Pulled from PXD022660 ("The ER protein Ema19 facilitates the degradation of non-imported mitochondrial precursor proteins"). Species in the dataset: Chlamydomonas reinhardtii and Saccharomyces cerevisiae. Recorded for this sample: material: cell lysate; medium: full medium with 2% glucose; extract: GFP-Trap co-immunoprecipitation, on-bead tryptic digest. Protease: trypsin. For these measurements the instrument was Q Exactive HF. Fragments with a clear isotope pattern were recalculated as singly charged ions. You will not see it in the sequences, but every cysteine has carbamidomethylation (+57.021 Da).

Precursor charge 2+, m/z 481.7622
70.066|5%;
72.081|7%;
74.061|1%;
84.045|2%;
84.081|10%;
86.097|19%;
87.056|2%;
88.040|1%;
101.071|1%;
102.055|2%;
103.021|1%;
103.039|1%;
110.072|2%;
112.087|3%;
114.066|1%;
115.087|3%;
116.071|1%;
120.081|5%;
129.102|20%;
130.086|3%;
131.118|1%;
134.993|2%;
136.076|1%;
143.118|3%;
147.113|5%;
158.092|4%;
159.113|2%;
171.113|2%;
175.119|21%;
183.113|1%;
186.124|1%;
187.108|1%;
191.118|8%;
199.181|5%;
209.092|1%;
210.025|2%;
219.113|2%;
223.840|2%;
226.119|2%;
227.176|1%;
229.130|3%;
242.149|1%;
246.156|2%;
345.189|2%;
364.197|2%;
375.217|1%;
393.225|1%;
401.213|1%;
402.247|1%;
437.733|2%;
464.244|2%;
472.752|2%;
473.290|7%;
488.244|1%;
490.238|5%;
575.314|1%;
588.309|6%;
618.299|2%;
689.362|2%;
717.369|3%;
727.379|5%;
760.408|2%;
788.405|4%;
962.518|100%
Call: AFRDQVAR, 99%
Calculated monoisotopic mass: 961.5094 Da
Share of listed intensity explained: 63%
Bonds covered: 6 of 7
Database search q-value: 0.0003
Neutral mass: 961.510 Da
Order not shown by the fragments: A1-F2
Fragment ions: {"precursor": 962.518, "y1": 175.119, "a2": 191.118, "immonium V": 72.081, "y4": 473.290, "y5": 588.309, "immonium F": 120.081, "y6-NH3": 727.379, "b4": 490.238, "b7": 788.405, "y1-NH3": 158.092, "immonium R-NH3": 112.087, "y2-NH3": 229.130, "b6": 717.369, "b2": 219.113, "precursor-H2O^2+": 472.752, "a7": 760.408, "y2": 246.156, "immonium Q-NH3": 84.045, "b5": 618.299, "y6-NH3^2+": 364.197, "y7-NH3^2+": 437.733, "immonium Q": 101.071, "immonium D": 88.040, "b3": 375.217}